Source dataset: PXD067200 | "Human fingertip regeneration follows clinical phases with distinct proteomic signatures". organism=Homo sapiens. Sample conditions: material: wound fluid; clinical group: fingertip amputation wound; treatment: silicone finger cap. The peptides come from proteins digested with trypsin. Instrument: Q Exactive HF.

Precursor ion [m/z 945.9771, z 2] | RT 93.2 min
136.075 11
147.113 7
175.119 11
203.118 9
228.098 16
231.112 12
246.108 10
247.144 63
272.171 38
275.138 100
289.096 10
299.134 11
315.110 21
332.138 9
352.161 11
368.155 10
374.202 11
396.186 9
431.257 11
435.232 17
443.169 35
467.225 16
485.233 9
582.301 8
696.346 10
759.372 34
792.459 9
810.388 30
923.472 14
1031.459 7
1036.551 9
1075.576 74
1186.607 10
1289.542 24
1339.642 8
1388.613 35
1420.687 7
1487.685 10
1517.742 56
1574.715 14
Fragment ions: y1 +K at 147.113 | y4 +GNI at 431.257 | y7 +FTL at 792.459 | y10 +PGE at 1075.576 | y13 +GC[+57.0215]Q at 1420.687 | y14 +P at 1517.742 | y14(2+) at 759.372 | b2 +[+26.0157]-TF at 275.138 | b3 +V at 374.202 | y11-17 at 1186.607 | a2 at 247.144 | C[+57.0215]Q internal at 289.096 | PGC[+57.0215] internal at 315.110 | PGC[+57.0215]Q internal at 443.169
Candidate: [+26.0157]-TFVPGC[+57.0215]QPGEFTLGNIK
Probability: 0.35